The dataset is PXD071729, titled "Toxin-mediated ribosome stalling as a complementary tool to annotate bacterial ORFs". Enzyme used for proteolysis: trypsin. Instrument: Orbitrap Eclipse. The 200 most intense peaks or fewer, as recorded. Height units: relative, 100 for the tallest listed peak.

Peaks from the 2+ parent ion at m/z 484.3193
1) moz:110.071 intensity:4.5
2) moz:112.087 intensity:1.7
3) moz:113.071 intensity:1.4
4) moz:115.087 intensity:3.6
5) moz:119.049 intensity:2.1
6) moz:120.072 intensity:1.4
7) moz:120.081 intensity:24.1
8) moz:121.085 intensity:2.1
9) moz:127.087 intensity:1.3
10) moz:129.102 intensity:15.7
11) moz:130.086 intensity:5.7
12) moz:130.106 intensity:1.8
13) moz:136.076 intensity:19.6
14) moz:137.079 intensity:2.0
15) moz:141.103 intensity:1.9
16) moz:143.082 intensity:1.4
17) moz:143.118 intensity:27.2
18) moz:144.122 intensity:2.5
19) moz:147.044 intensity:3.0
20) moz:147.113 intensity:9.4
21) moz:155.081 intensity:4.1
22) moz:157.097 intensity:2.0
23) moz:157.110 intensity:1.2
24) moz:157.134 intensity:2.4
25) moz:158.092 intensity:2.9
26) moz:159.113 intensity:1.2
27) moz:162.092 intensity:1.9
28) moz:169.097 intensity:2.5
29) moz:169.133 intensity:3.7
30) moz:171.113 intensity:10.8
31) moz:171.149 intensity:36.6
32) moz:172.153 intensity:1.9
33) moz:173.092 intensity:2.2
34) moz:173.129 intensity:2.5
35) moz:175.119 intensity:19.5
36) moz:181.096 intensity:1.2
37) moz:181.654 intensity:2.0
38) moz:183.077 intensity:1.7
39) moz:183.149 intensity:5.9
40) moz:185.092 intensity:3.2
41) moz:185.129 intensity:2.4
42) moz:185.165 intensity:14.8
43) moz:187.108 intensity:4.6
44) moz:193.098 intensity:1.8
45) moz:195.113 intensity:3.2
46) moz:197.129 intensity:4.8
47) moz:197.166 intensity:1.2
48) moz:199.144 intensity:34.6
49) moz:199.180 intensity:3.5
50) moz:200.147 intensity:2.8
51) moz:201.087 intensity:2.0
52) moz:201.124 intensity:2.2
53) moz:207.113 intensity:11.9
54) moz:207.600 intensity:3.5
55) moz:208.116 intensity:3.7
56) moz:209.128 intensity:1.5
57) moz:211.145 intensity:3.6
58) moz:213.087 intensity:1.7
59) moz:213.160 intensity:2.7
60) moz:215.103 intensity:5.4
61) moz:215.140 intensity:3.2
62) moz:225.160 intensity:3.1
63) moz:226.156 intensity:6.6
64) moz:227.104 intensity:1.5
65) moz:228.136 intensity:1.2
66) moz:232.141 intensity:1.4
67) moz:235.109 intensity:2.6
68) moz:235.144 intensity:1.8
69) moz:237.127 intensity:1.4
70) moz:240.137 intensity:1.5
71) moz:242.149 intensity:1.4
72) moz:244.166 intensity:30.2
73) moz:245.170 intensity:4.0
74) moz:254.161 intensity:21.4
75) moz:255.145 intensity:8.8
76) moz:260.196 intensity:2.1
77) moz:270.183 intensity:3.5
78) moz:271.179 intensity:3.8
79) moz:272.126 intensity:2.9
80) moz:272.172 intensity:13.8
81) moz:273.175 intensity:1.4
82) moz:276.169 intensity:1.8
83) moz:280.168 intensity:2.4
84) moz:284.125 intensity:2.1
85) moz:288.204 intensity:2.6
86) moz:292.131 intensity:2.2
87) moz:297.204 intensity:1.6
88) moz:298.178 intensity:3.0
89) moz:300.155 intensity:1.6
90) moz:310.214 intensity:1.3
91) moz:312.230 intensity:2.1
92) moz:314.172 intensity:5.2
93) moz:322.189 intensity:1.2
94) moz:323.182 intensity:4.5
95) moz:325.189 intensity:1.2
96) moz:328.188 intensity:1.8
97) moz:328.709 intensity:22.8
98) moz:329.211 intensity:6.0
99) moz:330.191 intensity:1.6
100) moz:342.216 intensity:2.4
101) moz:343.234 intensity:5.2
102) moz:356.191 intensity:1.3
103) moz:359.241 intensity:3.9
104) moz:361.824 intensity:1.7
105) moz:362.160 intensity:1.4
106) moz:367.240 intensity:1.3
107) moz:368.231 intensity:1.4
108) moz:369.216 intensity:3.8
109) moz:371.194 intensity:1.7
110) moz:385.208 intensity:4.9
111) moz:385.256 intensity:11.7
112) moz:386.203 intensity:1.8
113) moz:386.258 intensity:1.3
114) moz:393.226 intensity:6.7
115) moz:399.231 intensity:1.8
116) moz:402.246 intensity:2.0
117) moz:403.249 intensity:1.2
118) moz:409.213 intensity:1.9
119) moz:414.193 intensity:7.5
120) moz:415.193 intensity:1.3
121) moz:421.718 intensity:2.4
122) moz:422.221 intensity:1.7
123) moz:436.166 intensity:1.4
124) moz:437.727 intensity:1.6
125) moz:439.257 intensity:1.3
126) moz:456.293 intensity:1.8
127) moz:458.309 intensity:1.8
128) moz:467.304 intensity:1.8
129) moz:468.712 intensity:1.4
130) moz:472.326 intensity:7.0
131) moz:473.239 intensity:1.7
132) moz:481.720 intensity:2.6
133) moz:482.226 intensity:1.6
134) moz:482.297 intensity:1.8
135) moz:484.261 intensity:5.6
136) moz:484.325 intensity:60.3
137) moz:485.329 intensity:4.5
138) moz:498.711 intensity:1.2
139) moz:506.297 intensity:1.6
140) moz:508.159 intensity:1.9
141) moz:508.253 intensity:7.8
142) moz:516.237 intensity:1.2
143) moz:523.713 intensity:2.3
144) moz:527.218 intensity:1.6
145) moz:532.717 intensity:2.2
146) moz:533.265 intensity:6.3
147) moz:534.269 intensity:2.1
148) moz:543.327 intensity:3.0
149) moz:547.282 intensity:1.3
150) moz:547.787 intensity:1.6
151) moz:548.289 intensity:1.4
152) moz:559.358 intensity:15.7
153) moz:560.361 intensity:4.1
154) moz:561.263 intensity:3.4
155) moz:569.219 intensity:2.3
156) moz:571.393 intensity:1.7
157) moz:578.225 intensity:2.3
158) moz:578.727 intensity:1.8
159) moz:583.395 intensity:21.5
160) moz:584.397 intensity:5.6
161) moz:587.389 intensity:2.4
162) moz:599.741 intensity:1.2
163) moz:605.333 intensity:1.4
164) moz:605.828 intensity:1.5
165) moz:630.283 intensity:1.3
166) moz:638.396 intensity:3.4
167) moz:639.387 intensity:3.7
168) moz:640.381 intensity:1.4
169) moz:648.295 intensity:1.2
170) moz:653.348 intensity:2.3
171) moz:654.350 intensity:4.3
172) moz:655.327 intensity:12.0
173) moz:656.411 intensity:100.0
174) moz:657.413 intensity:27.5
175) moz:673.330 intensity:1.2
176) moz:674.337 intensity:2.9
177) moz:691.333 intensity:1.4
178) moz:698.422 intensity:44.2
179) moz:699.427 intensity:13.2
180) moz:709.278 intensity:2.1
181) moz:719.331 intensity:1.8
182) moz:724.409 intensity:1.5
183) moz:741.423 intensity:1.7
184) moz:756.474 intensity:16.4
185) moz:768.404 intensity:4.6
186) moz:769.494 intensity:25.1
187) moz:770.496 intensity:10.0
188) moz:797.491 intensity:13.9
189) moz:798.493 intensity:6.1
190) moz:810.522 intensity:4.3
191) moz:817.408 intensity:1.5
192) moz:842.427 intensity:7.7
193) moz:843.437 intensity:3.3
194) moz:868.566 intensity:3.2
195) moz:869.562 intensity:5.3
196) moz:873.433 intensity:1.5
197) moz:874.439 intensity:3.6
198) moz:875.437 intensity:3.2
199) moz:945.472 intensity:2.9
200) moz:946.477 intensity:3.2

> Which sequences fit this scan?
{"VVIPSLALR": "very high, 99%"}

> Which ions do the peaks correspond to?
y6 656.411, a2 171.149, b2 199.144, y6 isotope 657.413, y7 769.494, y6^2+ 328.709, y1 175.119, y5 559.358, y7^2+ 385.256, y7 isotope 770.496, y4 472.326, y6^2+ isotope 329.211, y5 isotope 560.361, y3 359.241, y2-17 271.179, internal PSLA 369.216, y6-17 639.387, y6-18 638.396, y8 868.566, internal IPS 298.178, y1-17 158.092, b2 isotope 200.147, y2 288.204, internal IPS-18 280.168, y3-17 342.216, b3 312.230, a2 isotope 172.153, internal PSLAL 482.297, R-17 immonium 112.087, internal VIP 310.214, y1-18 157.110
Another precursor seems to contribute: SFGIVAGYGGHGIGR, charge 3, m/z 483.25; its peaks: y2 232.141, b2 235.109, b3 292.131, y4 402.246, y7 653.348, y9 873.433